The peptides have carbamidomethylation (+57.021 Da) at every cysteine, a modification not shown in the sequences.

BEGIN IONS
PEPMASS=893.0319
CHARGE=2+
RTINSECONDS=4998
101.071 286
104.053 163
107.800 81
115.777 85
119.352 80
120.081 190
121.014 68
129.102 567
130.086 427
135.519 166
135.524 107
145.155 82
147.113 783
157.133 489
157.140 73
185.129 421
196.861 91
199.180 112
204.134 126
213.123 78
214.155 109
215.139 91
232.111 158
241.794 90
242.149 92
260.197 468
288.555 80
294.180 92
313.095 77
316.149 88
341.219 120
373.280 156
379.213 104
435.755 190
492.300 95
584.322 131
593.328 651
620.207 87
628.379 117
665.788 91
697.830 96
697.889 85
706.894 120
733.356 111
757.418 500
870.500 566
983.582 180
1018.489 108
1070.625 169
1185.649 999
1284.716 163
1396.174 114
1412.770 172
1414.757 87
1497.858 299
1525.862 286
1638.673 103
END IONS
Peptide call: ISRGTIEILSDVQLIK
Confidence: 99%
Next best: n/a
Calculated mass: 1784.0407 Da; Error: +4.8 ppm; Protein: Large ribosomal subunit protein uL10 (Rplp0, P14869); Position in protein: 147-162; Order not fixed by the main ion series: I1-I6
Marked peaks:
101.071: imm. Q
129.102: y1-H2O
130.086: y1-NH3
147.113: y1
214.155: int. QL-CO
215.139: int. TI
242.149: int. QL
260.197: y2
316.149: int. LSD
341.219: int. VQL
373.280: y3
435.755: b8++
492.300: b9++
584.322: b11-H2O++
593.328: b11++
628.379: b6
697.889: b13-H2O++
706.894: b13++
757.418: b7
870.500: b8
983.582: b9
1070.625: b10
1185.649: b11
1284.716: b12
1412.770: b13
1497.858: a14
1525.862: b14

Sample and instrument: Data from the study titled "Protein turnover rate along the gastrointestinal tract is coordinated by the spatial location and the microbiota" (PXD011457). Organism: Mus musculus. Conditions of this sample: fraction: SAX fraction pH 3. Protease used: trypsin. Fragmented by HCD.